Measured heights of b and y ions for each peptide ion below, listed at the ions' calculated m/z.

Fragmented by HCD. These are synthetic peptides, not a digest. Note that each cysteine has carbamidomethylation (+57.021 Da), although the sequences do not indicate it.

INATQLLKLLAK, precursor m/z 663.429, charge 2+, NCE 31
147.113 [5297] y1 / 218.150 [5800] y2 / 228.134 [9999] b2 / 299.171 [4899] b3 / 331.234 [3000] y3 /
400.219 [1300] b4 / 444.318 [2800] y4 / 463.823 [500] y8^2 / 498.316 [700] b9^2 / 514.347 [2400] y9^2 /
528.278 [1500] b5 / 549.866 [7499] y10^2 / 572.413 [3200] y5 / 606.887 [7900] y11^2 / 641.362 [2099] b6 /
685.497 [4299] y6 / 754.446 [1400] b7 / 798.581 [5097] y7 / 926.640 [4499] y8 / 995.625 [2500] b9 /
1027.687 [5200] y9 / 1098.724 [4599] y10 / 1108.709 [1899] b10 / 1179.746 [1200] b11 / 1212.767 [500] y11

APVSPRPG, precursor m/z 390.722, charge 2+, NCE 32
169.097 [1999] b2 / 173.092 [400] y2 / 213.627 [100] y4^2 / 268.166 [200] b3 / 329.193 [200] y3 /
355.198 [2300] b4 / 426.246 [3000] y4 / 513.278 [9999] y5 / 612.346 [8197] y6 / 709.399 [1400] y7

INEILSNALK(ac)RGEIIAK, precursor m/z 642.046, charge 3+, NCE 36
147.113 [4799] y1 / 218.150 [7797] y2 / 228.134 [7597] b2 / 331.234 [2800] y3 / 357.177 [9398] b3 /
444.318 [1400] y4 / 470.261 [1000] b4 / 478.798 [100] y8^2 / 535.340 [500] y9^2 / 570.859 [800] y10^2 /
573.361 [100] y5 / 627.880 [1600] y11^2 / 630.382 [700] y6 / 670.377 [100] b6 / 671.396 [6000] y12^2 /
727.938 [9999] y13^2 / 740.910 [100] b13^2 / 784.480 [3100] y14^2 / 786.483 [900] y7 / 849.001 [2700] y15^2 /
853.994 [400] b15^2 / 906.023 [2500] y16^2 / 956.589 [1300] y8 / 1069.673 [1400] y9 / 1140.710 [1100] y10 /
1254.753 [1500] y11 / 1341.785 [2700] y12 / 1454.869 [1400] y13 / 1480.812 [500] b13 / 1593.896 [300] b14

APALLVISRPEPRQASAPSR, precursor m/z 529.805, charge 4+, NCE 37
169.097 [2400] b2 / 175.119 [800] y1 / 240.134 [700] b3 / 353.218 [200] b4 / 359.204 [200] y3 /
430.241 [100] y4 / 480.255 [100] y13^3 / 485.265 [9999] y9^2 / 517.273 [200] y5 / 517.950 [500] y14^3 /
550.973 [1800] y15^3 / 588.310 [300] y6 / 588.667 [3300] y16^3 / 598.313 [800] y11^2 / 626.362 [4899] y17^3 /
650.041 [9799] y18^3 / 676.363 [100] y12^2 / 682.392 [2099] y19^3 / 716.369 [500] y7 / 719.879 [100] y13^2 /
776.421 [200] y14^2 / 825.955 [200] y15^2

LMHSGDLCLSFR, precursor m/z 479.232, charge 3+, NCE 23
175.119 [600] y1 / 205.113 [200] y3^2 / 261.655 [1000] y4^2 / 321.139 [500] b6^2 / 322.187 [1200] y2 /
341.671 [1500] y5^2 / 377.681 [1000] b7^2 / 382.191 [200] b3 / 398.213 [400] y6^2 / 409.219 [8900] y3 /
457.697 [1999] b8^2 / 469.223 [200] b4 / 514.239 [300] b9^2 / 522.303 [9999] y4 / 557.755 [100] b10^2 /
596.282 [300] y10^2 / 641.271 [3200] b6 / 661.803 [300] y11^2 / 682.334 [3200] y5 / 754.355 [4199] b7 /
795.418 [100] y6 / 914.386 [2600] b8

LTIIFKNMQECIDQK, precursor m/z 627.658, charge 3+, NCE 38
147.113 [3100] y1 / 215.139 [9999] b2 / 275.171 [5400] y2 / 328.223 [1500] b3 / 390.198 [4899] y3 /
441.307 [200] b4 / 503.282 [2199] y4 / 647.300 [2300] y10^2 / 663.313 [3601] y5 / 720.834 [1600] y11^2 /
777.376 [400] y12^2 / 792.356 [3100] y6 / 830.513 [300] b7 / 833.918 [200] y13^2 / 884.442 [300] y14^2 /
920.414 [1500] y7 / 1051.455 [2800] y8 / 1165.498 [4799] y9 / 1293.593 [1300] y10 / 1440.661 [800] y11

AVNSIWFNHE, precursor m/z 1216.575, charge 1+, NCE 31
171.113 [600] b2 / 285.119 [6801] y2 / 285.156 [1700] b3 / 372.188 [3999] b4 / 399.162 [5800] y3 /
485.272 [2099] b5 / 546.231 [6201] y4 / 671.351 [2400] b6 / 732.310 [9999] y5 / 818.420 [1600] b7 /
845.394 [900] y6 / 932.426 [1899] y7 / 1046.469 [800] y8 / 1069.521 [1800] b9

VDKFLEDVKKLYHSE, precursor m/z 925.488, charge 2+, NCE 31
148.060 [1600] y1 / 235.092 [1200] y2 / 343.198 [3200] b3 / 372.151 [7997] y3 / 490.266 [9999] b4 /
535.215 [3300] y4 / 603.350 [1700] b5 / 648.299 [1999] y5 / 680.859 [1899] y11^2 / 732.393 [1800] b6 /
776.394 [3300] y6 / 808.446 [2199] b13^2 / 818.441 [2900] y13^2 / 847.420 [2199] b7 / 851.962 [1400] b14^2 /
904.489 [3300] y7

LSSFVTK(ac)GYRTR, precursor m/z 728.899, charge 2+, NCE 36
175.119 [7597] y1 / 201.123 [4499] b2 / 276.167 [2700] y2 / 435.224 [1300] b4 / 462.257 [1700] y7^2 /
511.791 [1700] y8^2 / 585.325 [2400] y9^2 / 628.841 [6801] y10^2 / 635.340 [9999] b6 / 652.353 [2600] y5 /
672.357 [2700] y11^2 / 805.445 [6000] b7 / 822.458 [1700] y6 / 923.506 [5600] y7 / 1022.574 [2199] y8